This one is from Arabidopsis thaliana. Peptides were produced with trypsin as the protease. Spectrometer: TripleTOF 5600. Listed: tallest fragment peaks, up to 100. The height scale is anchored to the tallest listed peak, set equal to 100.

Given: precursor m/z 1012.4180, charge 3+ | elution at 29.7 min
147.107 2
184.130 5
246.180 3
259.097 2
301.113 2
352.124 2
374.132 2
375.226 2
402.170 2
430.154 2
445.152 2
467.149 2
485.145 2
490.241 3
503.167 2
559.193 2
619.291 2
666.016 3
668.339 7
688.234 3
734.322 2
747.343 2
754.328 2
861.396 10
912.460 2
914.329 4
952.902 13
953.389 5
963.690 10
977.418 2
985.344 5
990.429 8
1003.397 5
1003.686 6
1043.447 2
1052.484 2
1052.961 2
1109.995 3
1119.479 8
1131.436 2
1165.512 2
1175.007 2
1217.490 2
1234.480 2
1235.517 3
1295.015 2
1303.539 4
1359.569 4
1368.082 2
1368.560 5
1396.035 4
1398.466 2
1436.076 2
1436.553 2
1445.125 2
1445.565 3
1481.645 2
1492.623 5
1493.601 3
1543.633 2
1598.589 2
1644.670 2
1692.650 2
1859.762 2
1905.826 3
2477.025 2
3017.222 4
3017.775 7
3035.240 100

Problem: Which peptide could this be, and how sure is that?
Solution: {"GDQEEEEDAKPDSLEEDEENQEDEVK": 0.99}

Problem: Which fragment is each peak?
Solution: {"y2": 246.18, "b3": 301.11, "y3": 375.23, "b4": 430.15, "int EEDA": 445.15, "b5": 559.19, "y5": 619.29, "b6": 688.23, "y6": 747.34, "y7": 861.40, "y16++": 952.90, "b9-H2O": 985.34, "y8": 990.43, "y18-H2O++": 1043.45, "y18++": 1052.48, "y19++": 1110.00, "y9": 1119.48, "b10": 1131.44, "y20-H2O++": 1165.51, "y10-NH3": 1217.49, "y22-NH3++": 1295.02, "y22++": 1303.54, "y23-NH3++": 1359.57, "y23++": 1368.08, "b25-H2O++": 1436.08, "b25-NH3++": 1436.55, "b14": 1543.63, "y21": 2477.03}

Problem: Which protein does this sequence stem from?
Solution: Protein HEAT INTOLERANT 4 (HIT4, A2RVJ8), residues 61 to 86; number of other genes with the same peptide: 1.

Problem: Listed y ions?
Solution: y2, y3, y5, y6, y7, y8, y9, y16, y18, y19, y21, y22 and y23.

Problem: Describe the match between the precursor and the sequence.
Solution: By calculation the m/z is 1012.4130, which means an error of +5.0 ppm.

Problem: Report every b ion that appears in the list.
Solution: b3, b4, b5, b6, b10 and b14.